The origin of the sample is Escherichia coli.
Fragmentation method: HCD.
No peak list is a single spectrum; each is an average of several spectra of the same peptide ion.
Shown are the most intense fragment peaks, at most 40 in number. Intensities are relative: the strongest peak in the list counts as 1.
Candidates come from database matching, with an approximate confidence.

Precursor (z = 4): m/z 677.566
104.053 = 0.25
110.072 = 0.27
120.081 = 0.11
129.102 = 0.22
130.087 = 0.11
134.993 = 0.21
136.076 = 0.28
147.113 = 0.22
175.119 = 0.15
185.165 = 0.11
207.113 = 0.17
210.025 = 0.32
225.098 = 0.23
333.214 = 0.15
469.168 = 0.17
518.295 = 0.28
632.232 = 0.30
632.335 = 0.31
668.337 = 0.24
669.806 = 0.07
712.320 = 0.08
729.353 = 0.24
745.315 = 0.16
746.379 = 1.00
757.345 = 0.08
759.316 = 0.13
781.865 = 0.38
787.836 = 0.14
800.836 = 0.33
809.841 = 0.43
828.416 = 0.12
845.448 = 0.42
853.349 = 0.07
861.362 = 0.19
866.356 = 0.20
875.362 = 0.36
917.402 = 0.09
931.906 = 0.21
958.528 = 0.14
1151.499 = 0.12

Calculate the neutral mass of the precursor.
Take the m/z, subtract 1.00728, multiply what remains by 4, and you get 2706.235 Da.

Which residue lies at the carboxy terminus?
Lysine, i.e. K.

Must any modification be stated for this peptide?
No, none to report.

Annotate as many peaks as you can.
147.113 y1 +K
333.214 y3 +SV
518.295 y5 +GQ
632.335 y6 +N
746.379 y7 +N
845.448 y8 +V
958.528 y9 +L
225.098 b2 +HS
469.168 b4 +ED
632.232 b5 +Y
745.315 b6 +I
917.402 b8 +TA
1151.499 b10 +YA
759.316 b13++ +HND
809.841 b14++ +T
875.362 b15++ +M
931.906 b16++ +L
129.102 y1-H2O
130.087 y1-NH3
729.353 y7-NH3
800.836 b14-H2O++
866.356 b15-H2O++
104.053 imm(M)
110.072 imm(H)
136.076 imm(Y)

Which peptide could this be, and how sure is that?
- HSEDYITAYAHNDTMLVNNGQSVK (prob. 99%)

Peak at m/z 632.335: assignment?
m/z 632.335 = y6; the last 6 residues (NGQSVK), charge 1+.

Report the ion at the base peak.
m/z 746.379 represents y7, namely the last 7 residues (NNGQSVK), charge 1+.

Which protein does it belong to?
Uncharacterized lipoprotein YgeR (ygeR, Q46798), residues 184 to 207.